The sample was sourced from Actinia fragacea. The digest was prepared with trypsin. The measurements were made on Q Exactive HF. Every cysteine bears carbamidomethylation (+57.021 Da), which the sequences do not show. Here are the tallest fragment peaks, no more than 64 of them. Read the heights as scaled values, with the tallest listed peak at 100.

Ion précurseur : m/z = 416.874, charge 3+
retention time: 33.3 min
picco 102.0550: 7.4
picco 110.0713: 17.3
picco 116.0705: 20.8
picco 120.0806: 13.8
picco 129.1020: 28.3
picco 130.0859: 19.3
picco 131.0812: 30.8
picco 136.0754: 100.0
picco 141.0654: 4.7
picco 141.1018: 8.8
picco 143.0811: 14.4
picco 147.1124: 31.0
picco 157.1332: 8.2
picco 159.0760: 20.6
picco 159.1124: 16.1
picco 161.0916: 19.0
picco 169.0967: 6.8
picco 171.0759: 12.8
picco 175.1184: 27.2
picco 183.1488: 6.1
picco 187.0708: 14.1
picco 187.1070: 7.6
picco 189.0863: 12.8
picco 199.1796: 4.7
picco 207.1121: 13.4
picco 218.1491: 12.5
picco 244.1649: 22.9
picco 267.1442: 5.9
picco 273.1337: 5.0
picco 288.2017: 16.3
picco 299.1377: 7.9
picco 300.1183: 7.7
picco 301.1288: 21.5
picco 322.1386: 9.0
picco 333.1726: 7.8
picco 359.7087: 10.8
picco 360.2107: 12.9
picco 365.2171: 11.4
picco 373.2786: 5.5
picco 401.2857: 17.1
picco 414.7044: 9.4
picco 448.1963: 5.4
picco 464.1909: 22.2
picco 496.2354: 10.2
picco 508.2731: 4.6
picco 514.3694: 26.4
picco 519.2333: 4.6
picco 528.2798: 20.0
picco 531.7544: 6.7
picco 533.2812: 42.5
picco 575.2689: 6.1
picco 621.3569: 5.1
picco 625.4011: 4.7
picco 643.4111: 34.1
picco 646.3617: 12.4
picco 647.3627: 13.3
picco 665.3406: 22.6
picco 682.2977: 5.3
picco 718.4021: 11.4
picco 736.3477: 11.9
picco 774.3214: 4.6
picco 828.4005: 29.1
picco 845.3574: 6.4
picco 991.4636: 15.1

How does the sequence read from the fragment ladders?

The precursor ion (m/z 416.874, charge 3+) has a neutral mass of 1247.600 Da.

Stepping through the y ions from the C-terminus, beginning from water plus a proton (19.018):
y1 147.1124: +128.0946 = K
y2 218.1491: +71.0367 = A
y3 365.2171: +147.0680 = F
y4 528.2798: +163.0627 = Y
y5 665.3406: +137.0608 = H
y6 828.4005: +163.0599 = Y
y7 991.4636: +163.0631 = Y
MH+ - last y ion: 257.14 = a gap consistent with E + K, or R + T

The steps fix <257.14>YYHYFAK, where a mass stands for residues that they leave open.

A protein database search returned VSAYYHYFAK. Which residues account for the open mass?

VSA weighs 257.138, for the gap of 257.14.
The whole peptide comes to 1247.598 Da, against 1247.600 measured.

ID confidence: confident
Annotation: 110.0713 = immonium H | 120.0806 = immonium F | 129.1020 = y1-H2O | 130.0859 = y1-NH3 | 136.0754 = immonium Y | 147.1124 = y1 | 159.1124 = a2 | 169.0967 = b2-H2O | 187.1070 = b2 | 218.1491 = y2 | 322.1386 = internal SAY | 333.1726 = y5++ | 365.2171 = y3 | 414.7044 = y6++ | 448.1963 = internal HYF | 464.1909 = internal YYH | 496.2354 = y7++ | 519.2333 = internal HYFA | 528.2798 = y4 | 531.7544 = y8++ | 575.2689 = y9++ | 665.3406 = y5 | 828.4005 = y6 | 991.4636 = y7